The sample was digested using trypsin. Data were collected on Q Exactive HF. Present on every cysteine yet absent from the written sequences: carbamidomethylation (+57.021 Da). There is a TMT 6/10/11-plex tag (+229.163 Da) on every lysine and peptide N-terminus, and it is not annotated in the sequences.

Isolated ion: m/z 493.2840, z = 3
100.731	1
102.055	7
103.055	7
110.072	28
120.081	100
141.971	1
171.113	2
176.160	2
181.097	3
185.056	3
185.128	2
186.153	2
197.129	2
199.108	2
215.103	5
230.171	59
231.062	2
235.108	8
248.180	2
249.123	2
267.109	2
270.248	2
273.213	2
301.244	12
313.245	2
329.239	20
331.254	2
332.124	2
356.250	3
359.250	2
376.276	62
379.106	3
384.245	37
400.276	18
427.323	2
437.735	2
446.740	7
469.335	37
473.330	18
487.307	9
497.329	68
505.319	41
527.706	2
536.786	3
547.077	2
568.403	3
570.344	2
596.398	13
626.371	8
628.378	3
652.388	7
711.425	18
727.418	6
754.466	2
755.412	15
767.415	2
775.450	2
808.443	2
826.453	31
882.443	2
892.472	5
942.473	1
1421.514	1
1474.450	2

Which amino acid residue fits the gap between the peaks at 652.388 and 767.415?
With a residue mass of 115.027, aspartate (D) matches the gap of 115.027.

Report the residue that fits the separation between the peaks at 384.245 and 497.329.
Subtraction gives 113.084, which matches the residue mass of leucine or isoleucine (L/I) (113.084).

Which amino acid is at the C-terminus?
Lysine, symbol K.

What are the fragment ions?
376.276 is y1 +K | 505.319 is y2 +E | 652.388 is y3 +F | 767.415 is y4 +D | 882.443 is y5 +D | 384.245 is b2 +PG | 497.329 is b3 +L | 596.398 is b4 +V | 711.425 is b5 +D | 826.453 is b6 +D | 359.250 is y1-NH3 | 487.307 is y2-H2O | 808.443 is b6-H2O | 356.250 is a2 | 469.335 is a3 | 568.403 is a4 | 171.113 is int. GL | 215.103 is int. VD | 231.062 is int. DD | 102.055 is immonium E | 120.081 is immonium F | 230.171 is whole tag

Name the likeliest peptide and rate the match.
PGLVDDFEK (0.99)

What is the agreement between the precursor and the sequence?
The theoretical m/z is 493.2816, which gives an error of +4.9 ppm.

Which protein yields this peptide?
ATP synthase peripheral stalk subunit d, mitochondrial (Atp5pd, Q9DCX2), residues 64 to 72.

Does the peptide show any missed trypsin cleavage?
Count: 0.